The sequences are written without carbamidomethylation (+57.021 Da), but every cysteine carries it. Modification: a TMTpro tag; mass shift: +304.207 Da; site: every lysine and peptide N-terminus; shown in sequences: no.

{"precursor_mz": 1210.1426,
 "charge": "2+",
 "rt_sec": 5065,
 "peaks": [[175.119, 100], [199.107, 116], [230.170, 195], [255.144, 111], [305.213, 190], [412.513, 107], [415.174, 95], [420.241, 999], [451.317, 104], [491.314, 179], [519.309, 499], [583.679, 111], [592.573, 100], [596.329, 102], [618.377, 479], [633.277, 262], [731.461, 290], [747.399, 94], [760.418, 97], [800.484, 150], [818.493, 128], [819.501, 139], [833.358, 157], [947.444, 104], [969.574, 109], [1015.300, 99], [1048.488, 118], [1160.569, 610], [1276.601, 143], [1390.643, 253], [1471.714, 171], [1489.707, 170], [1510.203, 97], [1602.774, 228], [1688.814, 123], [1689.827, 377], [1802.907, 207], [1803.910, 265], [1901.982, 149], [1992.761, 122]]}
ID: DVVLSIVNDLTIAESNCPR - 99%
Mods: only the fixed ones | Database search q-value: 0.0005 | Source protein: Collagen alpha-3(VI) chain (COL6A3, P12111) | Observed mass: 2418.271 Da | Residues the ladder does not order: I6-D9, L10-I12, A13-E14, S15-P18
Ion assignments: 175.119 [y1]; 633.277 [y5]; 833.358 [y7]; 1160.569 [y10]; 1688.814 [y15]; 420.241 [b1]; 519.309 [b2]; 618.377 [b3]; 731.461 [b4]; 818.493 [b5]; 255.144 [y2-NH3]; 415.174 [y3-NH3]; 800.484 [b5-H2O]; 491.314 [a2]; 305.213 [whole tag]

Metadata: The analysed material came from Homo sapiens. Sample conditions: strain: IMR-90; material: lung fibroblast culture supernatant (secretome); method: TMT multiplexed, Orbitrap Fusion Lumos; extract: tryptic peptides. Protease for the digest: trypsin.